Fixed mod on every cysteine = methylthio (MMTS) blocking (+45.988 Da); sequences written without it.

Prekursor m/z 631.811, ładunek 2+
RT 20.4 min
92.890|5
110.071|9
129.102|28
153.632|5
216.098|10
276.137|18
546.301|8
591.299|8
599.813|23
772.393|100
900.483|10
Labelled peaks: 546.301 y5, 772.393 y7 +PE, 900.483 y8 +K, 216.098 b2 +NT, 599.813 precursor-CH4SO 2+, 276.137 M(+15.99)K internal
ID: NTM(+15.99)KPEGTVNR
Posterior probability: 90%
Calculated mass: 1261.6085 Da
Matched intensity: 76%
Species: Saccharomyces cerevisiae
Neutral mass: 1261.607 Da
Order taken from the database: N1-T2, P5-E6, G7-R11

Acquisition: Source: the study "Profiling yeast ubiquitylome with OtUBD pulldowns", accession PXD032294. Sample species: Saccharomyces cerevisiae. Recorded for this sample: material: whole cell lysate, affinity pulldown eluate; medium: YPD; time: mid-exponential phase. The sample was digested using trypsin. The peptides were measured on Q Exactive.